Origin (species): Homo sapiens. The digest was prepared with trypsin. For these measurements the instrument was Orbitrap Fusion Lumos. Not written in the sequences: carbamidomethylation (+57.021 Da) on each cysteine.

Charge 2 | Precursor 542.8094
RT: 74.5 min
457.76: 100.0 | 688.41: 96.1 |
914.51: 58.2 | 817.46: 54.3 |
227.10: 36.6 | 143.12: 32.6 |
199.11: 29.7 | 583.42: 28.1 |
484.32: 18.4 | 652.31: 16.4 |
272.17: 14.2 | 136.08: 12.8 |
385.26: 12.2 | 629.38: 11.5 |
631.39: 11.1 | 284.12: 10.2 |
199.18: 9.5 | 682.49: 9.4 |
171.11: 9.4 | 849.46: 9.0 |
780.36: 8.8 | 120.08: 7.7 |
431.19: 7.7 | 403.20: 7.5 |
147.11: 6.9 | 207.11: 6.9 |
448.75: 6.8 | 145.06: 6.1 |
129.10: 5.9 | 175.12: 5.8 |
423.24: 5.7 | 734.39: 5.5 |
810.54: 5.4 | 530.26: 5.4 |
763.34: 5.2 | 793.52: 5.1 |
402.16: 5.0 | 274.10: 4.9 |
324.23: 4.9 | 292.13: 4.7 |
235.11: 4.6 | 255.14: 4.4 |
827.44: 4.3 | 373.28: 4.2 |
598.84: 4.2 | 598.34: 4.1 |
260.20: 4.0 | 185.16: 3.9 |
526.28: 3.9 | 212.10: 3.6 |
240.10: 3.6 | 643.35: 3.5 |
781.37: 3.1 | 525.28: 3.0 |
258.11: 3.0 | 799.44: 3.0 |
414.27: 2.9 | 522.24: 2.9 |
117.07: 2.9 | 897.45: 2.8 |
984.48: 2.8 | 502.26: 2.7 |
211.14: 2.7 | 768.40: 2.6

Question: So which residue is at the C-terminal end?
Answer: Arginine [R].

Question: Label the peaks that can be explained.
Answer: y1 +R at 175.12, y2 +P at 272.17, y3 +I at 385.26, y4 +V at 484.32, y5 +F at 631.39, y6 +G at 688.41, y7 +E at 817.46, y8 +P at 914.51, y8^2+ at 457.76, b2 +AV at 171.11, y2-17 at 255.14, y7-18 at 799.44, y8-18^2+ at 448.75, a2 at 143.12, PE-28 internal at 199.11, IP internal at 211.14, PE internal at 227.10, PEG internal at 284.12, PEGF internal at 431.19, PEGFV internal at 530.26, PEGFVI internal at 643.35, imm F at 120.08

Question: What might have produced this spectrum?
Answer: AVPEGFVIPR
Est. probability: 99%

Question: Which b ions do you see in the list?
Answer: b2.

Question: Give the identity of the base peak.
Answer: For m/z 457.76, the assignment is y8^2+: the last 8 residues (PEGFVIPR), charge 2+.

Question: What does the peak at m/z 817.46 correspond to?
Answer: The signal at m/z 817.46 is annotated y7: the last 7 residues (EGFVIPR), charge 1+.